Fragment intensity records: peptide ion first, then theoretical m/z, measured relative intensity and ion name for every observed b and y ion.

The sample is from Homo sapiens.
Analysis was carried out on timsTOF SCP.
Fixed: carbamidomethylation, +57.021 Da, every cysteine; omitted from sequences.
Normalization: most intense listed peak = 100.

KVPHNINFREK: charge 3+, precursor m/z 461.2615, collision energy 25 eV
  m/z 347.188 intensiteit 54 y5 2+
  m/z 432.257 intensiteit 37 y3
  m/z 529.281 intensiteit 56 y8 2+
  m/z 577.807 intensiteit 100 y9 2+
  m/z 627.341 intensiteit 28 y10 2+
  m/z 693.368 intensiteit 51 y5
  m/z 806.452 intensiteit 30 y6
  m/z 920.495 intensiteit 47 y7

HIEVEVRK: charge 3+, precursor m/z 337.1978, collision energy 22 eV
  m/z 380.193 intensiteit 47 b3
  m/z 402.282 intensiteit 77 y3
  m/z 531.325 intensiteit 100 y4
  m/z 608.304 intensiteit 62 b5
  m/z 630.393 intensiteit 43 y5
  m/z 707.372 intensiteit 52 b6
  m/z 759.436 intensiteit 62 y6

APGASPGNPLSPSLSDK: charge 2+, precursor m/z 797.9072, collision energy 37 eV
  m/z 262.140 intensiteit 25 y2
  m/z 349.172 intensiteit 18 y3
  m/z 384.188 intensiteit 100 b5
  m/z 646.341 intensiteit 46 y6
  m/z 652.305 intensiteit 14 b8
  m/z 733.373 intensiteit 36 y7
  m/z 846.457 intensiteit 35 y8
  m/z 943.509 intensiteit 65 y9
  m/z 949.474 intensiteit 30 b11
  m/z 1133.559 intensiteit 12 b13

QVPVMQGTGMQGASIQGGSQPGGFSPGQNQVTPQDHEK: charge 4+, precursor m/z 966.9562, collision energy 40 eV
  m/z 228.134 intensiteit 76 b2
  m/z 413.214 intensiteit 77 y3
  m/z 424.255 intensiteit 55 b4
  m/z 528.241 intensiteit 66 y4
  m/z 555.296 intensiteit 80 b5
  m/z 683.354 intensiteit 99 b6
  m/z 739.355 intensiteit 68 y13 2+
  m/z 740.376 intensiteit 67 b7
  m/z 753.353 intensiteit 60 y6
  m/z 841.424 intensiteit 73 b8
  m/z 854.400 intensiteit 61 y7
  m/z 884.916 intensiteit 62 y16 2+
  m/z 898.445 intensiteit 19 b9
  m/z 913.427 intensiteit 61 y17 2+
  m/z 953.469 intensiteit 79 y8
  m/z 961.953 intensiteit 100 y18 2+
  m/z 1025.983 intensiteit 71 y19 2+
  m/z 1029.486 intensiteit 56 b10
  m/z 1069.499 intensiteit 95 y20 2+
  m/z 1081.527 intensiteit 70 y9
  m/z 1098.009 intensiteit 93 y21 2+
  m/z 1126.520 intensiteit 92 y22 2+
  m/z 1190.549 intensiteit 83 y23 2+
  m/z 1195.570 intensiteit 8 y10
  m/z 1290.607 intensiteit 66 y25 2+
  m/z 1372.635 intensiteit 49 b14

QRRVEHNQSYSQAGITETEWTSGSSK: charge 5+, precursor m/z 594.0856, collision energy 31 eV
  m/z 465.230 intensiteit 86 y5
  m/z 524.773 intensiteit 97 b8 2+
  m/z 566.278 intensiteit 70 y6
  m/z 568.289 intensiteit 100 b9 2+
  m/z 649.821 intensiteit 62 b10 2+
  m/z 693.337 intensiteit 99 b11 2+
  m/z 752.357 intensiteit 62 y7
  m/z 757.366 intensiteit 66 b12 2+
  m/z 821.396 intensiteit 100 b14 2+
  m/z 982.448 intensiteit 46 y9